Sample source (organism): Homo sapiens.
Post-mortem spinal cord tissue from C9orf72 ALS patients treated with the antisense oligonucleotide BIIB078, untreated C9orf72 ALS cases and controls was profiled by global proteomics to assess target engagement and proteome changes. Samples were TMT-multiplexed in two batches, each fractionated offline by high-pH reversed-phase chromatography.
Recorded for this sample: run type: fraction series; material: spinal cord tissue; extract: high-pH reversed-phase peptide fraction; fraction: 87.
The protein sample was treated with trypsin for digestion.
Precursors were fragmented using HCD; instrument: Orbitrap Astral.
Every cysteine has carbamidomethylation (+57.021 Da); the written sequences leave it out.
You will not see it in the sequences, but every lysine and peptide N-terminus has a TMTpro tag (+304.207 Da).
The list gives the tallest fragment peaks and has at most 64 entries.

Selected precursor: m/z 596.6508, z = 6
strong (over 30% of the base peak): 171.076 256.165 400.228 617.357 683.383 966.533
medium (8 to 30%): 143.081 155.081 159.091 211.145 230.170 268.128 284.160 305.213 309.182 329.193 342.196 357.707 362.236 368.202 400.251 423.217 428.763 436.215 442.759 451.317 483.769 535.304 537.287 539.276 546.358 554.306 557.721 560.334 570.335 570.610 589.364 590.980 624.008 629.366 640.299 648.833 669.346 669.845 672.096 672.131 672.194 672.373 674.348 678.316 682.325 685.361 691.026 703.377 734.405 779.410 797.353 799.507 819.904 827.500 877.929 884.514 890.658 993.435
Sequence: GPTGPIGP(+15.99)P(+15.99)GPAGQP(+15.99)GDKGEGGAP(+15.99)GLP(+15.99)GIAGPR (speculative); or GPTGPIGPP(+15.99)GP(+15.99)AGQP(+15.99)GDKGEGGAP(+15.99)GLP(+15.99)GIAGPR (speculative)
The doubt is over which residue is modified.
Neutral mass: 3573.861 Da
Fragment assignments (top candidate):
y7	683.383
b4	617.357
y10	966.533
y4	400.228
y7++	342.196
b7	884.514
internal-P(+15.99)GP	268.128
cleaved tag	305.213
y6	570.335
internal-IGP(+15.99)	284.160
b3	560.334
b1	362.236
y15++ isotope	669.845
y3	329.193
y10++	483.769
a4	589.364
y15++	669.346
b6	827.500